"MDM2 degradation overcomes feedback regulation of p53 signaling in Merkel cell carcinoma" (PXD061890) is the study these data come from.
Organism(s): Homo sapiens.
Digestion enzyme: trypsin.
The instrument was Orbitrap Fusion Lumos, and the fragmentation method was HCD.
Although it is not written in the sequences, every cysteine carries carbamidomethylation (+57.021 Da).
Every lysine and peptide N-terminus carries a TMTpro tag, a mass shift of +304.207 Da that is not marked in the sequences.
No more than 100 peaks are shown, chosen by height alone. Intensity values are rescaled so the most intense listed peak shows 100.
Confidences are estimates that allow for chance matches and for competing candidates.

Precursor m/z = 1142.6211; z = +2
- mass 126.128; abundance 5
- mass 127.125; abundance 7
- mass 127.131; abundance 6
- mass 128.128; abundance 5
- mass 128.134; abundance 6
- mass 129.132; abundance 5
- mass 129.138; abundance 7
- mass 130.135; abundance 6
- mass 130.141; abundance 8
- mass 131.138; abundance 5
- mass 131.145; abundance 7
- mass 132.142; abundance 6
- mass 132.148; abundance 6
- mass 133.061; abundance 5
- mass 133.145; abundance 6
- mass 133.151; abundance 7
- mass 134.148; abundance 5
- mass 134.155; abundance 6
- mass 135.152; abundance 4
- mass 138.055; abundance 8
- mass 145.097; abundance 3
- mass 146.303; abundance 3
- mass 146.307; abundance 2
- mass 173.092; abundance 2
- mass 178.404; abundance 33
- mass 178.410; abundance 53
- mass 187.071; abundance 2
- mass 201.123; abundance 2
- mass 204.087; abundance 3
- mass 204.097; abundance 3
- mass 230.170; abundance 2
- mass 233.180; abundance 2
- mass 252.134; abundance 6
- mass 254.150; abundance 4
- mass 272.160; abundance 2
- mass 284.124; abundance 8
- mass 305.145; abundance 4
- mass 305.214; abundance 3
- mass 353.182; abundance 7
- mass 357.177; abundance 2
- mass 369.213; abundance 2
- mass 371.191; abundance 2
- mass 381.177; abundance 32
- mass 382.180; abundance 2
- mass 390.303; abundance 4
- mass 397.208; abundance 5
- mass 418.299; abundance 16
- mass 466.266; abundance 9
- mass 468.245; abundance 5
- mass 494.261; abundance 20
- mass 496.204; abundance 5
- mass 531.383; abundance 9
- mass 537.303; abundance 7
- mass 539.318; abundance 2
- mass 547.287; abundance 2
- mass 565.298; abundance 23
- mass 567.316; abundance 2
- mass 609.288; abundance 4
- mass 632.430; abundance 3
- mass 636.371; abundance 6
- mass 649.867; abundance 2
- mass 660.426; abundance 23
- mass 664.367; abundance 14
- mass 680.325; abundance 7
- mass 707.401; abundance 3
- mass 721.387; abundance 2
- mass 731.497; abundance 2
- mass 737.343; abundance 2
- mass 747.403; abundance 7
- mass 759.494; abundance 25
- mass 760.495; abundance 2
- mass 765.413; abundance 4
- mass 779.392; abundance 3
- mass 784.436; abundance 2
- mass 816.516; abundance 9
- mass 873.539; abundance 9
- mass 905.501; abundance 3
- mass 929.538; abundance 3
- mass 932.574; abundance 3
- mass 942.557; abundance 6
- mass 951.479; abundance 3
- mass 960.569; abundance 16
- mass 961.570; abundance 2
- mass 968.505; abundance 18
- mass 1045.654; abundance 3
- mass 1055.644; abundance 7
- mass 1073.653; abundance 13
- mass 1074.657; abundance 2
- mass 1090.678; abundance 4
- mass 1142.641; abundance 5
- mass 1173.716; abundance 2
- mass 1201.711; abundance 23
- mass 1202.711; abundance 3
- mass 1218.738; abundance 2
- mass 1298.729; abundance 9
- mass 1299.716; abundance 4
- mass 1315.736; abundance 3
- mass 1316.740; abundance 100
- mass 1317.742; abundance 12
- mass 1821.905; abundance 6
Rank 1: ILEVGGSLQDPPGELAVTAN
Confidence in the match: 99%
Modified residues: only the fixed ones
Explained intensity: 72%
Bonds covered: 12 of 19
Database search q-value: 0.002
Protein's organism: Homo sapiens
Peptide ends: one end was not made by the enzyme
Order not fixed by the main ion series: P11-V17, A19-N20
Interpreted peaks: b10 at 1316.740 | int. PPGE at 381.177 | b4 at 759.494 | b3 at 660.426 | b9 at 1201.711 | int. PPGELA at 565.298 | int. PPGEL at 494.261 | y10 at 968.505 | b7 at 960.569 | b1 at 418.299 | b8 at 1073.653 | b10+i at 1317.742 | b10-H2O at 1298.729 | b5 at 816.516 | b6 at 873.539 | b2 at 531.383 | int. PGE at 284.124 | reporter at 130.141 | reporter at 133.151 | reporter at 131.145 | b8-H2O at 1055.644 | reporter at 129.138 | reporter at 127.125 | reporter at 127.131 | b7-H2O at 942.557 | int. PPG at 252.134 | reporter at 128.134 | reporter at 130.135 | reporter at 132.142 | reporter at 132.148 | reporter at 133.145 | reporter at 134.155 | reporter at 126.128 | int. PGEL at 397.208 | reporter at 129.132 | reporter at 131.138 | int. PGELA at 468.245 | reporter at 134.148 | reporter at 128.128 | reporter at 135.152 | int. AVT-H2O at 254.150 | a1 at 390.303 | y3 at 305.145 | b10-NH3 at 1299.716 | y10-NH3 at 951.479 | a3 at 632.430 | int. TA-CO at 145.097 | a7 at 932.574 | cleaved tag at 305.214 | b9+i at 1202.711 | a8 at 1045.654 | y2 at 204.097 | a9 at 1173.716 | int. PGELAV at 567.316 | int. AVT at 272.160 | int. TA at 173.092 | int. PPGE+i at 382.180 | b8+i at 1074.657 | b4+i at 760.495 | int. SL at 201.123 | int. GELA at 371.191 | b7+i at 961.570 | a4 at 731.497 | int. LQD at 357.177 | y2-NH3 at 187.071